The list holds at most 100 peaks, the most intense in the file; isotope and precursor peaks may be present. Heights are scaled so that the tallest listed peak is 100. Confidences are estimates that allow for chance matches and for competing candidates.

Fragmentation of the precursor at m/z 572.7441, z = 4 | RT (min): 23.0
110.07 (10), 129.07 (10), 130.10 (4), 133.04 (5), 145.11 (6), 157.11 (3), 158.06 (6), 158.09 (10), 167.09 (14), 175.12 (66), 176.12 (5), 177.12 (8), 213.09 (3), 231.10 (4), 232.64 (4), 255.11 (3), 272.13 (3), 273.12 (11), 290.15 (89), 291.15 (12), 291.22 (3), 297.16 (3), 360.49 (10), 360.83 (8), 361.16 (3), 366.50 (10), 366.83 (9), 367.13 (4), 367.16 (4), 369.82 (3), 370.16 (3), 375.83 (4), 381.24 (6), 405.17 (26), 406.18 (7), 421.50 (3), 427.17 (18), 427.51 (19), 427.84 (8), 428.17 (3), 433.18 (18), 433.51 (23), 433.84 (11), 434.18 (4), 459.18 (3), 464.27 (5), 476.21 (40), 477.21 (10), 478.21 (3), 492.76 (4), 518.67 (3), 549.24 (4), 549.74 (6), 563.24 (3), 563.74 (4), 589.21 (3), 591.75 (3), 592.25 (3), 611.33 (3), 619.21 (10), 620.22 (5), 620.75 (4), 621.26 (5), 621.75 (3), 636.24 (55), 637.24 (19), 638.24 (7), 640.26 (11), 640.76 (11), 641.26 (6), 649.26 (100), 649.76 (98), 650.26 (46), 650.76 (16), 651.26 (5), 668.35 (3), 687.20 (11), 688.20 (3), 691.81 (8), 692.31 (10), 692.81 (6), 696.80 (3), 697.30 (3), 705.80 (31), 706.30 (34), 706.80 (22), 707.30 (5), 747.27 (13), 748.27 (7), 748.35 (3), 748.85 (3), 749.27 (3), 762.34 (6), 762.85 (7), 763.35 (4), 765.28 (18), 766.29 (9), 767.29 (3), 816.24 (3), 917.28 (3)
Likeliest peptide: [iTRAQ4plex]-VHTEC[Carbamidomethyl]C[Carbamidomethyl]H[Carbamidomethyl]GDLLEC[Carbamidomethyl]ADDR
Conf.: good
Error: -2.8 ppm
Bonds covered: 12 of 16
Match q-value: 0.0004
Neutral mass: 2286.947 Da
Order not shown by the fragments: V1-H2, T3-E4, C5-H7
Labelled peaks:
m/z 110.07: imm(H)
m/z 133.04: imm(C(cam))
m/z 145.11: tag ion
m/z 157.11: y1-H2O
m/z 158.09: y1-NH3
m/z 175.12: y1
m/z 176.12: y1 iso1
m/z 213.09: int. TE-H2O
m/z 231.10: int. TE
m/z 232.64: b3-H2O(2+)
m/z 272.13: y2-H2O
m/z 273.12: y2-NH3
m/z 290.15: y2
m/z 291.15: y2 iso1
m/z 297.16: b4-H2O(2+)
m/z 367.13: int. H[Carbamidomethyl]GD
m/z 375.83: b7(3+)
m/z 381.24: b2
m/z 405.17: y3
m/z 406.18: y3 iso1
m/z 433.18: b9(3+)
m/z 433.51: b9(3+) iso1
m/z 433.84: b9(3+) iso2
m/z 434.18: b9(3+) iso3
m/z 459.18: y4-NH3
m/z 464.27: b3-H2O
m/z 476.21: y4
m/z 477.21: y4 iso1
m/z 478.21: y4 iso2
m/z 563.24: b7(2+)
m/z 563.74: b7(2+) iso1
m/z 591.75: b8(2+)
m/z 592.25: b8(2+) iso1
m/z 611.33: b4
m/z 619.21: y5-NH3
m/z 620.22: y5-NH3 iso1
m/z 636.24: y5
m/z 637.24: y5 iso1
m/z 638.24: y5 iso2
m/z 640.26: b9-H2O(2+)
m/z 640.76: b9-H2O(2+) iso1
m/z 641.26: b9-H2O(2+) iso2
m/z 649.26: b9(2+)
m/z 649.76: b9(2+) iso1
m/z 650.26: b9(2+) iso2
m/z 650.76: b9(2+) iso3
m/z 696.80: b10-H2O(2+)
m/z 697.30: b10-H2O(2+) iso1
m/z 705.80: b10(2+)
m/z 706.30: b10(2+) iso1
m/z 706.80: b10(2+) iso2
m/z 707.30: b10(2+) iso3
m/z 747.27: y6-H2O
m/z 748.27: y6-H2O iso1
m/z 749.27: y6-H2O iso2
m/z 762.34: b11(2+)
m/z 762.85: b11(2+) iso1
m/z 763.35: b11(2+) iso2
m/z 765.28: y6
m/z 766.29: y6 iso1
m/z 767.29: y6 iso2

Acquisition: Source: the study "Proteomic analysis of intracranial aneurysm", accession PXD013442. Species of origin: Homo sapiens. For digestion, trypsin was used. Instrument: LTQ Orbitrap (fragmentation by HCD).